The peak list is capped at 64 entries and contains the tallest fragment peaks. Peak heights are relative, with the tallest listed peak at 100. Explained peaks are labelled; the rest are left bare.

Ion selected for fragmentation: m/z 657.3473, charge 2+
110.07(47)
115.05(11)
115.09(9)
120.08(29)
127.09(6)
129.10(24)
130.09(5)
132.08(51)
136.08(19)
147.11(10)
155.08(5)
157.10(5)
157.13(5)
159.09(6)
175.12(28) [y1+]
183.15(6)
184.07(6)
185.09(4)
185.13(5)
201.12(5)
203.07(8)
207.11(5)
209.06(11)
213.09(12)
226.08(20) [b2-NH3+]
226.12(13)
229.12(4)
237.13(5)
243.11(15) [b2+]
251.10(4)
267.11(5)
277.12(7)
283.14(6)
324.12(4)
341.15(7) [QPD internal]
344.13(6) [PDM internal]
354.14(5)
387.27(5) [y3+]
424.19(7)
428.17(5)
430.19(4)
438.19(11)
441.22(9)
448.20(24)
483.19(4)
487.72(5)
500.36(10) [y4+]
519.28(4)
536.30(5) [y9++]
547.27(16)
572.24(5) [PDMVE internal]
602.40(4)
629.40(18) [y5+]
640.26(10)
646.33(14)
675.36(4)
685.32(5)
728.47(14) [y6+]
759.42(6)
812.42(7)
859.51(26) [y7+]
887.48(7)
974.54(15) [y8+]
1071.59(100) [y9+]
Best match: NQPDMVELLVR 99%
PTMs: none
Error: -0.7 ppm
Explained intensity: 36%
Backbone bonds with an ion: 8 of 10
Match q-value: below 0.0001
From protein: Ankyrin repeat and SOCS box protein 6 (Asb6, Q91ZU1)
Position in protein: 112-122
Neutral mass: 1312.680 Da

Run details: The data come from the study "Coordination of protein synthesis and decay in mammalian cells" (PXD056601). The sample is from Mus musculus. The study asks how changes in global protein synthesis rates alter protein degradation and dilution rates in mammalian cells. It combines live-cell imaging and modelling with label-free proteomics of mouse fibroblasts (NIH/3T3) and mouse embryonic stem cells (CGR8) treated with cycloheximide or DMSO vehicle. Proteins were cut into peptides with trypsin. Precursors were fragmented using HCD; instrument: Orbitrap Exploris 480.